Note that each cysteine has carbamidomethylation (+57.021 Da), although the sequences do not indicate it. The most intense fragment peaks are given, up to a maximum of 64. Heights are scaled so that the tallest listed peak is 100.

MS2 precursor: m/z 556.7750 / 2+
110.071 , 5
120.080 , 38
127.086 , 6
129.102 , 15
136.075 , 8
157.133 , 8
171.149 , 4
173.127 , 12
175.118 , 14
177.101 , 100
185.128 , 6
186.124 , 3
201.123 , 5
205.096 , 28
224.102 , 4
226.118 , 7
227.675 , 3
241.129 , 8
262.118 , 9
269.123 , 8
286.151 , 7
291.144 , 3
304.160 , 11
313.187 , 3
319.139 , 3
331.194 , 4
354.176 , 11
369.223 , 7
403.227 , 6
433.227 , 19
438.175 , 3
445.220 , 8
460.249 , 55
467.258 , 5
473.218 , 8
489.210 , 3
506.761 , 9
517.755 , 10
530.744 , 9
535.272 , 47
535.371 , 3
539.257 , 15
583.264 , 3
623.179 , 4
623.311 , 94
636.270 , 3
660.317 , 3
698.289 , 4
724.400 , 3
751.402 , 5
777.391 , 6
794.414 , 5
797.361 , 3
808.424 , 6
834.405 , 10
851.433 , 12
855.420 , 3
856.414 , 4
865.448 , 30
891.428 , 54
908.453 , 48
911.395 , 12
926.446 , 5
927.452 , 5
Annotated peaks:
120.080  F immonium
136.075  Y immonium
175.118  y1
177.101  a2
205.096  b2
262.118  b3
286.151  y2-H2O
291.144  a4
304.160  y2
319.139  b4
403.227  y3
460.249  y4
623.311  y5
636.270  b6-NH3
777.391  y6-NH3
794.414  y6
834.405  y7-NH3
851.433  y7
891.428  y8-NH3
908.453  y8
Top candidate: GFGGK[+43.0058]YGVER (prob. 90%)
PTMs: carbamylation on K5
Formula: C49H73N15O15
Calculated mass: 1111.5411 Da
Error: -5.0 ppm
Explained intensity: 60%
Cleavages seen: 8 of 9
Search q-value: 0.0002
Protein match: Hematopoietic lineage cell-specific protein (HCLS1, P14317)
Position in protein: 119-128
Species: Homo sapiens
Measured neutral mass: 1111.535 Da
Stretches of unproven order: G1-F2

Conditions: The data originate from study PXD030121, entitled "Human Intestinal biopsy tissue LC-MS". Sample source (organism): Homo sapiens. Recorded for this sample: material: colon biopsy tissue; clinical group: severe ulcerative colitis; treatment: none (no infliximab history). For digestion, trypsin was used. Precursors were fragmented using HCD; instrument: Orbitrap Exploris 480.